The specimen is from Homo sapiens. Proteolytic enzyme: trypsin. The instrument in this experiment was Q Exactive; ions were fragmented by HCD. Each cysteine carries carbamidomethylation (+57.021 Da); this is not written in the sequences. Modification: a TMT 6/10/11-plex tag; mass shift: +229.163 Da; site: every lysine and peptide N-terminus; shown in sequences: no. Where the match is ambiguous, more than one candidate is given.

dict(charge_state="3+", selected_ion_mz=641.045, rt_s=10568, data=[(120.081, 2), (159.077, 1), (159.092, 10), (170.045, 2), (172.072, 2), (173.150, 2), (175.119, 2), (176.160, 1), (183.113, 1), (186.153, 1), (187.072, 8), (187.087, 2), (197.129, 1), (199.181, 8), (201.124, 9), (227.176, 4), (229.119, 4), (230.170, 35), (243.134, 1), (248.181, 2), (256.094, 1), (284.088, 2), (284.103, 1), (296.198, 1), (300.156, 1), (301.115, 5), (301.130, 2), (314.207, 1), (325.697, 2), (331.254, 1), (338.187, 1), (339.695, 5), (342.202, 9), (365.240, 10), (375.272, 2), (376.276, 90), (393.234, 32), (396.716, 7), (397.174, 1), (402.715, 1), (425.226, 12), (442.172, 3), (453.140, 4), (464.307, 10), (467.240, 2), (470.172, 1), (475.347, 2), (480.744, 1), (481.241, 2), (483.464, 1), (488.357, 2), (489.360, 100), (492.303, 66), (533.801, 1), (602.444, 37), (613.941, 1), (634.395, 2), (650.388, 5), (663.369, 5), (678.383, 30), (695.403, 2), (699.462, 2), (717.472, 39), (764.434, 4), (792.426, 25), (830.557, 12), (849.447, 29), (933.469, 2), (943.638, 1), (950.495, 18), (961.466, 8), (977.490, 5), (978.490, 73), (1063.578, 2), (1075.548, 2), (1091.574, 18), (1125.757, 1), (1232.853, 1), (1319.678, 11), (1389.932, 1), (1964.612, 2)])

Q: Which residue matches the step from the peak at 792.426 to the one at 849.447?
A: The peaks are 57.021 apart, matching glycine (G) with residue mass 57.021.

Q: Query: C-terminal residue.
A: K (lysine).

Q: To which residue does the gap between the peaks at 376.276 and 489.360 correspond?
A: gap=113.084; residue=leucine or isoleucine (L/I); residue mass=113.084

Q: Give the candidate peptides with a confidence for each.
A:
- YVWNGELLDIIK: 99%

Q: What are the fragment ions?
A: internal-GE-CO 159.08, Imm-W 159.09, internal-NG 172.07, internal-GE 187.07, internal-LL-CO 199.18, internal-LD-CO 201.12, internal-LL 227.18, internal-LD 229.12, tag ion 230.17, internal-EL 243.13, internal-GEL 300.16, internal-NGE 301.12, internal-WN 301.13, internal-LLD 342.20, a1 365.24, y1 376.28, b1 393.23, a2 464.31, y2 489.36, b2 492.30, y3 602.44, a3 650.39, b3 678.38, y4-H2O 699.46, y4 717.47, a4 764.43, b4 792.43, y5 830.56, b5 849.45, y6 943.64, a6 950.50, b6-NH3 961.47, b6 978.49, a7 1063.58, b7 1091.57, b9 1319.68

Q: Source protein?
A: Polyphosphoinositide phosphatase (FIG4, Q92562), residues 228 to 239.

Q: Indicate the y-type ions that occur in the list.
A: y1, y2, y3, y4, y5 and y6.